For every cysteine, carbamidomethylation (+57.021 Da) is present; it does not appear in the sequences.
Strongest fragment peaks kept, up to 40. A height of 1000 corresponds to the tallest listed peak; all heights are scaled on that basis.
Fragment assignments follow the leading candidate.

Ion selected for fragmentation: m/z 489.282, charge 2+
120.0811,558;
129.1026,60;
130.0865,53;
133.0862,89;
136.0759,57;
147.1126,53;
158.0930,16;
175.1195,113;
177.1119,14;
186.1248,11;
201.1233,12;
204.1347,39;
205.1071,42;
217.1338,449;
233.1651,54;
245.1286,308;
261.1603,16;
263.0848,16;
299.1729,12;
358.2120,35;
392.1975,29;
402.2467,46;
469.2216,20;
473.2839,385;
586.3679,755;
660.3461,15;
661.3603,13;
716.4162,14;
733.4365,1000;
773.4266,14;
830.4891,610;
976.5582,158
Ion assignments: 733.44 is y6; 586.37 is y5; 830.49 is y7; 120.08 is immonium F; 217.13 is a2; 473.28 is y4; 245.13 is b2; 175.12 is y1; 233.17 is int. FL-CO; 402.25 is y3; 358.21 is int. PFL; 392.20 is b3; 158.09 is y1-NH3; 261.16 is int. FL; 716.42 is y6-NH3; 299.17 is int. LAN
Peptide call: FPFLANLR 99%
Modified residues: none
Calculated mass: 976.5494 Da
Matched intensity: 87%
Bonds covered: 6 of 7
Species: Trypanosoma brucei
Precursor neutral mass: 976.549 Da
Residues the ladder does not order: N6-L7

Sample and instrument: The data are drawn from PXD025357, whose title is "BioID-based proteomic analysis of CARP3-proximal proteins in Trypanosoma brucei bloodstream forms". Source species: Trypanosoma brucei. Sample conditions: material: cells; time: bloodstream form. Proteins were proteolysed with trypsin. Recorded on Q Exactive. Fragments with a clear isotope pattern were recalculated as singly charged ions.